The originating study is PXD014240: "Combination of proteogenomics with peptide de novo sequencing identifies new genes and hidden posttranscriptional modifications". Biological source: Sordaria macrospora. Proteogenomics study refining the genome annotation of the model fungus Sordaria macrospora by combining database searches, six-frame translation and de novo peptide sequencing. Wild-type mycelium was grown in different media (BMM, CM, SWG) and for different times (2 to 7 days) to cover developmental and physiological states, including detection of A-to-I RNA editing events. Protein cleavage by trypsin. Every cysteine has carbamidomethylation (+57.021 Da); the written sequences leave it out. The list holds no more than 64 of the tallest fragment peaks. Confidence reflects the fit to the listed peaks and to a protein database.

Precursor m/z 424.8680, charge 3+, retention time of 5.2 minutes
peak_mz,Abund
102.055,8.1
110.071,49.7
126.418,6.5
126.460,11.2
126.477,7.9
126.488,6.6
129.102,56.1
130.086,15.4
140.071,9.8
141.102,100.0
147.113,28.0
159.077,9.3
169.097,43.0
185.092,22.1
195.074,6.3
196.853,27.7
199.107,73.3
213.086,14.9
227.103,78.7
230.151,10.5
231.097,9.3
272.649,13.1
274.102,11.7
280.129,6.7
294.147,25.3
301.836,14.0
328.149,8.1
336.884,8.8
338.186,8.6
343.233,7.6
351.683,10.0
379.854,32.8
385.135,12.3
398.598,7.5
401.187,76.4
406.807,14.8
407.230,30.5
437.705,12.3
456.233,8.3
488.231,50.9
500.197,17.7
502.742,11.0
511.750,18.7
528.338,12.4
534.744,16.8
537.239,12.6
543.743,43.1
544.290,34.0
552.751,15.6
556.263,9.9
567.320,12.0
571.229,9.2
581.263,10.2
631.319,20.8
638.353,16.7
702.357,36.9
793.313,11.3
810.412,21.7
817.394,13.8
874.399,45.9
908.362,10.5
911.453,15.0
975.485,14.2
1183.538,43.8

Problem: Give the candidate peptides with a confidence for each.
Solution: APETGDASHLM[Oxidation]K
Confidence in the match: 0.99

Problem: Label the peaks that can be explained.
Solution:
- 147.113: y1
- 294.147: y2
- 407.230: y3
- 544.290: y4
- 272.649: y4++
- 631.319: y5
- 702.357: y6
- 351.683: y6++
- 817.394: y7
- 874.399: y8
- 437.705: y8++
- 488.231: y9++
- 552.751: y10++
- 401.187: y11+++
- 169.097: b2
- 571.229: b6
- 129.102: y1-H2O
- 130.086: y1-NH3
- 230.151: y2-CH4SO
- 343.233: y3-CH4SO
- 567.320: y5-CH4SO
- 810.412: y8-CH4SO
- 911.453: y9-CH4SO
- 456.233: y9-CH4SO++
- 543.743: y10-H2O++
- 1183.538: y11-H2O
- 280.129: b3-H2O
- 141.102: a2
- 159.077: int(TG)
- 199.107: int(PE-CO)
- 213.086: int(ET-H2O)
- 227.103: int(PE)
- 231.097: int(ET)
- 274.102: int(TGD)
- 328.149: int(PET)
- 500.197: int(PETGD)
- 102.055: imm. E
- 110.071: imm. H